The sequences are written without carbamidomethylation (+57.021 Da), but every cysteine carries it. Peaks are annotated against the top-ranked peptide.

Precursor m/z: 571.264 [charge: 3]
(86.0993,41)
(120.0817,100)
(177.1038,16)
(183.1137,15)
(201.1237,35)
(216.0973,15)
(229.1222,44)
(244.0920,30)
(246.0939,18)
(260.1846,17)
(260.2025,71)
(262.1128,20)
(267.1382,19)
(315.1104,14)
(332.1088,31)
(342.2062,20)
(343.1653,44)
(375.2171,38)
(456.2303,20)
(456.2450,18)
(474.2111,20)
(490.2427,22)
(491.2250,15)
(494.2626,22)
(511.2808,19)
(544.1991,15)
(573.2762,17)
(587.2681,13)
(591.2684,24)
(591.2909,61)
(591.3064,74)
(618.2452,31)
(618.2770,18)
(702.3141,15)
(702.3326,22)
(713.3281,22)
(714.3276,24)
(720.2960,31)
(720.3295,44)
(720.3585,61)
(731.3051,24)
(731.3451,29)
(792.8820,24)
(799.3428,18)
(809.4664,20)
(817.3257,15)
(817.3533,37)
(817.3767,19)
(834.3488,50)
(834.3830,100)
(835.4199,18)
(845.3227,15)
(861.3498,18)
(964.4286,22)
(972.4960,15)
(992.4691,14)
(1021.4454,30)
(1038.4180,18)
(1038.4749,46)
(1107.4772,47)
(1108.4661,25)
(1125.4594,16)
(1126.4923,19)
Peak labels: y3 +DLK at 375.2171, y4 +D at 490.2427, y5 +T at 591.2909, y6 +E at 720.3295, y7 +N at 834.3830, y8++ +F at 491.2250, y9 +G at 1038.4749, b2 +ID at 229.1222, b3 +I at 342.2062, b4 +N at 456.2450, b7 +MSG at 731.3451, b9 +FN at 992.4691, y6-H2O at 702.3326, y7-NH3 at 817.3533, y8-NH3 at 964.4286, y9-NH3 at 1021.4454, y10-H2O at 1107.4772, y10-NH3 at 1108.4661, b7-H2O at 713.3281, a2 at 201.1237, int(NE-CO) at 216.0973, int(NE) at 244.0920, int(TDD) at 332.1088, imm. L/I at 86.0993, imm. F at 120.0817
Candidate: IDINMSGFNETDDLK
Confidence: 99%
Mods: none
Formula: C72H114N18O28S
Calculated monoisotopic mass: 1710.7771 Da
Explained intensity: 49%
Bond coverage: 10 of 14
Protein: Plastin-3 (PLS3, P13797)
Residues: 321-335

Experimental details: Taxon: Homo sapiens. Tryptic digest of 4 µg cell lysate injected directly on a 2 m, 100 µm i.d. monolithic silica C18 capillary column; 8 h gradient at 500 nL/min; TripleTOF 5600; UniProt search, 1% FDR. Proteolytic enzyme: trypsin. MS instrument: TripleTOF 5600.